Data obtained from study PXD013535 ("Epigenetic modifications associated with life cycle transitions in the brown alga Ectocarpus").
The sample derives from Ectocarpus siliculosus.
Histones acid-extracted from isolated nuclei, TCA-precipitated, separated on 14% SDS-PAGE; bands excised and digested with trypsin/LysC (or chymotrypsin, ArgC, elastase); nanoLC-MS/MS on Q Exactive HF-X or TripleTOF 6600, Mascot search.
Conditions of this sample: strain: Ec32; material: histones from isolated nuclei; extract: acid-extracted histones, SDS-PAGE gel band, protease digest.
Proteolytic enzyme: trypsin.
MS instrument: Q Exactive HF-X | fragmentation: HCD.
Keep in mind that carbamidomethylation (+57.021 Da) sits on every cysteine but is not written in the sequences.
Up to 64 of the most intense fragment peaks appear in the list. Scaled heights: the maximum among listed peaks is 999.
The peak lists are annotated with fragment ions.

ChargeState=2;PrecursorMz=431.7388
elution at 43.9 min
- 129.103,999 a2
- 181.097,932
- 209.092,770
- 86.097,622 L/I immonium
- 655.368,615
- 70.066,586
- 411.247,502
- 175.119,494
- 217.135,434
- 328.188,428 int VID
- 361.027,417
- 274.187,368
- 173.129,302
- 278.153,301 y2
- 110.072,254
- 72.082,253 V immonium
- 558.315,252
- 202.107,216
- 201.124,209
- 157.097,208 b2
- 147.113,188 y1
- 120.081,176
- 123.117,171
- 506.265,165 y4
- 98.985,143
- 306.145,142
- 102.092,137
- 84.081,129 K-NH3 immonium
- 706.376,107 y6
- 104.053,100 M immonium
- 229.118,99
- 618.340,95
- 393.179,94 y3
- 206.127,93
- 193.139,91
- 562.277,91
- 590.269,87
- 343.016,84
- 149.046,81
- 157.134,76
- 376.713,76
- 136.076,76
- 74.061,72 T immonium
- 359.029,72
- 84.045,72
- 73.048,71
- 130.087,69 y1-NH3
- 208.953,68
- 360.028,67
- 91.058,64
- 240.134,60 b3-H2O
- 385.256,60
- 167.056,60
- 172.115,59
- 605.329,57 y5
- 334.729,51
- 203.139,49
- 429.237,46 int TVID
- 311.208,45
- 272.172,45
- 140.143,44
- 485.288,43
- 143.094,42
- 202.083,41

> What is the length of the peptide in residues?
8 amino acid residues.

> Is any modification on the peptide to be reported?
The answer is no.

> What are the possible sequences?
GVTVIDMK (0.99)

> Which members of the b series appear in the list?
b2.